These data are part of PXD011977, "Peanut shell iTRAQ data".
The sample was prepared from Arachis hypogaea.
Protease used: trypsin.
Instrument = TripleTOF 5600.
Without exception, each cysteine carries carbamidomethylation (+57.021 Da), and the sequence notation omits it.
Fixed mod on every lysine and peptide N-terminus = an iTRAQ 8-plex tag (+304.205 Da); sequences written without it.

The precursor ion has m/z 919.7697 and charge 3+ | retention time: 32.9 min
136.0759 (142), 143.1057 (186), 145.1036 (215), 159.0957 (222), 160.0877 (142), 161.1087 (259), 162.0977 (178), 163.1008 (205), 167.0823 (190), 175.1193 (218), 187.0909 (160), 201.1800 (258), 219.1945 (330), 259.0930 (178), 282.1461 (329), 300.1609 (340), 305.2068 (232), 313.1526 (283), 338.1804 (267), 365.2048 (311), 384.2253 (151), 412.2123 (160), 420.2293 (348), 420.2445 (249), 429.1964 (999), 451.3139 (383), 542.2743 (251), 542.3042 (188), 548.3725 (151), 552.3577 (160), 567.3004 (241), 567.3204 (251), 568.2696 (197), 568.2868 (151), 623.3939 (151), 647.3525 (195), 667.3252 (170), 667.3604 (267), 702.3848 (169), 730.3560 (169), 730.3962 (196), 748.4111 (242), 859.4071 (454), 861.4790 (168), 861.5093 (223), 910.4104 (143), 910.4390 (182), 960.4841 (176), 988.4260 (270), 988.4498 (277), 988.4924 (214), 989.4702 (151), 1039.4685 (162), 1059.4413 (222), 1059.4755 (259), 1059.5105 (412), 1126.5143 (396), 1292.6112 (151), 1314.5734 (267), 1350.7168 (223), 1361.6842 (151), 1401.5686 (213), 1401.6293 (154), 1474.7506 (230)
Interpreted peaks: 175.1193 [y1+], 338.1804 [y2+], 568.2696 [y4+], 910.4390 [y7+], 1039.4685 [y8+], 1126.5143 [y9+], 1314.5734 [y11+], 1401.5686 [y12+], 420.2445 [b1+], 567.3004 [b2+], 859.4071 [b4+], 988.4498 [b5+], 1059.5105 [b6+], 702.3848 [a3+], 136.0759 [Imm-Y]
Plausible peptides:
1. DFYEEAPSISGMSEQDVTEYR (very high, 99%)
Elemental formula: C112[13C]7H177N28[15N]O44S
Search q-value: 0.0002
Measured neutral mass: 2756.287 Da
Order not fixed by the main ion series: Y3-E4, P7-I9, G11-M12, Q15-V17, T18-E19